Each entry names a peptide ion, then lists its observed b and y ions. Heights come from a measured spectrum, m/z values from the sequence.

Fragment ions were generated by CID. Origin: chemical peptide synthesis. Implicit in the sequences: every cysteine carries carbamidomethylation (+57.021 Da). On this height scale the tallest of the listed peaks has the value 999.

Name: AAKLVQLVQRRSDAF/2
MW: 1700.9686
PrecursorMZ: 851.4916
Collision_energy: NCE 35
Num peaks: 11
384.2605 20 b4
483.3289 20 b5
595.2834 20 y5
611.3875 20 b6
632.4041 20 b11 2+
675.9200 20 b12 2+
716.4070 20 y12 2+
724.4716 90 b7
733.4335 999 b13 2+
768.9521 60 b14 2+
1107.6997 10 b10

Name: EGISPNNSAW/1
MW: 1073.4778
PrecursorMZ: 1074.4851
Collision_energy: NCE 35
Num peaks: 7
484.2402 80 b5
688.3049 999 y6
712.3260 30 b7
775.3369 190 y7
799.3581 50 b8
870.3952 190 b9
888.4210 20 y8

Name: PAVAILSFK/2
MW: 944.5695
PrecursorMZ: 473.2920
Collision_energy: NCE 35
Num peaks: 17
147.1128 20 y1
169.0972 340 b2
268.1656 200 b3
294.1812 40 y2
339.2027 140 b4
339.7129 30 y6 2+
381.2133 150 y3
389.2471 30 y7 2+
424.7657 40 y8 2+
452.2867 140 b5
494.2973 180 y4
565.3708 90 b6
607.3813 270 y5
652.4028 50 b7
678.4185 709 y6
777.4869 999 y7
848.5240 300 y8

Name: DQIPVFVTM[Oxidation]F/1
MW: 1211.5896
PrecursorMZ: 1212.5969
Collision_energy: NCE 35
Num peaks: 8
414.1693 40 y3
660.3062 210 y5
700.3665 80 b6
799.4349 350 b7
856.4274 999 y7
900.4825 110 b8
969.5114 100 y8
1047.5179 300 b9